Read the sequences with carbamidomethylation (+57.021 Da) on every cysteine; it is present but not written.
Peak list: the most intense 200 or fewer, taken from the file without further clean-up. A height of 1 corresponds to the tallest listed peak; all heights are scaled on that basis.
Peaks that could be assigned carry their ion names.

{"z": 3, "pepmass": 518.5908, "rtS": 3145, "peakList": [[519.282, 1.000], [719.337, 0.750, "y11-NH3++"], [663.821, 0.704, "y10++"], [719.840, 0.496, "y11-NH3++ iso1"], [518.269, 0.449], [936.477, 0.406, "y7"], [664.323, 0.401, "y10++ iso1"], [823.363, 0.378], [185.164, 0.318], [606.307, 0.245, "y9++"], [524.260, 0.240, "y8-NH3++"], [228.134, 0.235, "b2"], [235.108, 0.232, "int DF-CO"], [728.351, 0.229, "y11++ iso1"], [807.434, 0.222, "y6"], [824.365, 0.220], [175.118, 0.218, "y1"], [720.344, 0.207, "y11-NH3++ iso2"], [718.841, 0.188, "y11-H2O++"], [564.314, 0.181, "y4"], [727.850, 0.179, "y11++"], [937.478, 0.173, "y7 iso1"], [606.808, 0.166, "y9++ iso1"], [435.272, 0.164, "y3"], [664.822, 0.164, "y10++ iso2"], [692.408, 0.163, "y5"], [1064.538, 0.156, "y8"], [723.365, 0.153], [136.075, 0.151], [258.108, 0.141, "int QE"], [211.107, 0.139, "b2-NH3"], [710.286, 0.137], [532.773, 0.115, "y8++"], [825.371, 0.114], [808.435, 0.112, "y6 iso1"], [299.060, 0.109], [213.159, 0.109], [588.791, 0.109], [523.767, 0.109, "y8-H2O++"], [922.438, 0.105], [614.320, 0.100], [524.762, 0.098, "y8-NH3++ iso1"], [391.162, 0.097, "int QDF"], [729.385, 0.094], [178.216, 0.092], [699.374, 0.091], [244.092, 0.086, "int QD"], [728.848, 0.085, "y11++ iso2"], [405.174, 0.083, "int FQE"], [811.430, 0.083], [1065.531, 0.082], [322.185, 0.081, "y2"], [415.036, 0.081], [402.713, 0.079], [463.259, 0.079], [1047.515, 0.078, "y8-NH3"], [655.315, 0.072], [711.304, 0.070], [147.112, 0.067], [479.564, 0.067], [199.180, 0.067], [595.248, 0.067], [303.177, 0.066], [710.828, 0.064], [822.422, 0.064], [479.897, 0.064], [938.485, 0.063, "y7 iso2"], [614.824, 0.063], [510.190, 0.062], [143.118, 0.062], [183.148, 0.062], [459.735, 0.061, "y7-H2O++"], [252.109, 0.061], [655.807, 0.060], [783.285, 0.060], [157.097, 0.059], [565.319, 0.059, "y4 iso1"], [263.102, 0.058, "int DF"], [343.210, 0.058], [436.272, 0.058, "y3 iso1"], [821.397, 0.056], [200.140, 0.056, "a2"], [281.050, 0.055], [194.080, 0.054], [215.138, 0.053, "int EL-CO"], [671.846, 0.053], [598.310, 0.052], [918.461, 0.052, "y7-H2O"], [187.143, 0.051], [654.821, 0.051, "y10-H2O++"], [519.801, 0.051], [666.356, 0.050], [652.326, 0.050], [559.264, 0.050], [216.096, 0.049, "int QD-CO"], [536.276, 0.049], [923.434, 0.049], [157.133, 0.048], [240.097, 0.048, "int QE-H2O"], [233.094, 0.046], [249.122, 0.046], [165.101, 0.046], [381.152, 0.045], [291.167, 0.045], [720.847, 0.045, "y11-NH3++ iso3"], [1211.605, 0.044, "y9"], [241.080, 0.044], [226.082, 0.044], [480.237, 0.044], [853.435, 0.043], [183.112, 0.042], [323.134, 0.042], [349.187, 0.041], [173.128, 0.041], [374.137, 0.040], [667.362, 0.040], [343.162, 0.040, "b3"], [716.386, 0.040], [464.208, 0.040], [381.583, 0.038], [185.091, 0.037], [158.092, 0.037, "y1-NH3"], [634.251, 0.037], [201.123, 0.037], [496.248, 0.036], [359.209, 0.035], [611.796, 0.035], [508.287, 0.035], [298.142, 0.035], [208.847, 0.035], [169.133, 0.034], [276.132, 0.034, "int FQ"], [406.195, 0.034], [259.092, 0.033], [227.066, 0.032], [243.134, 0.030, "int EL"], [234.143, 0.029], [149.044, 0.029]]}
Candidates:
#1 VQDFQEDKELFR - 99%
Modifications: none
Molecular formula: C69H104N18O23
Error: -1.0 ppm
Share of listed intensity explained: 53%
Backbone bonds with an ion: 11 of 11
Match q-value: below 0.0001
Stretches of unproven order: none

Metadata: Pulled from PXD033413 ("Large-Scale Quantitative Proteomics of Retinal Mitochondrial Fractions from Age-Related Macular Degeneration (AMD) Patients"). Organism of origin: Homo sapiens. Sample details: material: retinal pigment epithelium, organelle-enriched fraction; clinical group: no AMD (Minnesota Grading System stage 1). Digestion was done with trypsin. Acquisition instrument: Orbitrap Fusion Lumos.